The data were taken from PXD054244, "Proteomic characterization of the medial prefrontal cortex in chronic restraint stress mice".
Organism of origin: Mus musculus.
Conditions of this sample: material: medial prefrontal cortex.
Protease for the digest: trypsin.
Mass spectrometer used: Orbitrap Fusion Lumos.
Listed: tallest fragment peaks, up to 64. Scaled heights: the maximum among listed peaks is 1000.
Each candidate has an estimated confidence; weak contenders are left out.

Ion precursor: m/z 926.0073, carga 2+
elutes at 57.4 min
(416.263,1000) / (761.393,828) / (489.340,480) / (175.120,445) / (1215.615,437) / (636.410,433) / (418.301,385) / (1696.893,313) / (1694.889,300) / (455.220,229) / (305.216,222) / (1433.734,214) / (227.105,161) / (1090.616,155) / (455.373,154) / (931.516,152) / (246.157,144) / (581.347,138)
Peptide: (+304.21)-LAFPELDMVDLQR
Probability: 99%
Modified residues: a TMTpro tag on the N-terminus; Share of listed intensity explained: 81%; Backbone bonds with an ion: 6 of 12; Protein: Haloacid dehalogenase-like hydrolase domain-containing 5 (Hdhd5, Q91WM2); Residues: 162-174; Precursor neutral mass: 1850.000 Da
Fragment annotation: y1 (175.120) | int PE (227.105) | tag ion (305.216) | y3 (416.263) | b1 (418.301) | int PELD (455.220) | b2 (489.340) | b3 (636.410) | y6 (761.393) | b7 (1090.616) | y10 (1215.615) | y12 (1433.734)